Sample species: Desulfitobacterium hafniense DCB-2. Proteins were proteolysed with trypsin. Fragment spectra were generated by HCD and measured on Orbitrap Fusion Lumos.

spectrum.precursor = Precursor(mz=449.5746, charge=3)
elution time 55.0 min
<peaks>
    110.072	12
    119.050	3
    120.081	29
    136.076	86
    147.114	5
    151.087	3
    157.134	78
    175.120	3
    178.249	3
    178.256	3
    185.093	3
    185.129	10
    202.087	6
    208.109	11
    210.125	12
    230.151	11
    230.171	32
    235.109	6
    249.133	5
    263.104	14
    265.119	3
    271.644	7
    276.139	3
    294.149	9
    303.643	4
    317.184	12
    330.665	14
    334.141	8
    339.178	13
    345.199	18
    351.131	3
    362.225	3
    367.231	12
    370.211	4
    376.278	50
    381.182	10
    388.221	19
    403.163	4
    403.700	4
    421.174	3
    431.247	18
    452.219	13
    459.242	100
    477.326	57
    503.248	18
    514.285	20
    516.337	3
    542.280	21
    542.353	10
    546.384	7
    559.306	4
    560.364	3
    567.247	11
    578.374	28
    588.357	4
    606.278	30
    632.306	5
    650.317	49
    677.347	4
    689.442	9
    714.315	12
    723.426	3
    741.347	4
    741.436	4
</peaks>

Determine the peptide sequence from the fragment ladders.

The precursor, m/z 449.5746 with charge state 3+, has neutral mass 1345.702 Da.

The y series is read from the C-terminus and starts from water plus a proton (19.018):
y1 376.278: +357.260 = K(+229.16)
y2 477.326: +101.048 = T
y3 578.374: +101.048 = T
y4 741.436: +163.062 = Y
Going from the last y ion to the whole peptide (MH+): 605.27 = a gap, not read here

b-ion series, N-terminus onward, starting at 1.007 (a proton):
b1 345.199: +344.192 = D with the terminal +229.16
b2 459.242: +114.043 = N
b3 606.278: +147.036 = M(+15.99)

[TMT6plex]-DNM[Oxidation]YTTK[TMT6plex], calculated mass 1345.695 Da, is the peptide that was matched.

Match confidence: firm
Peak labels:
immonium Y: 136.08
whole tag: 230.17
internal YT: 265.12
b1: 345.20
y1: 376.28
a2: 431.25
b2: 459.24
y2: 477.33
b3-CH4SO: 542.28
y3-H2O: 560.36
y3: 578.37
b3: 606.28
y4-H2O: 723.43
y4: 741.44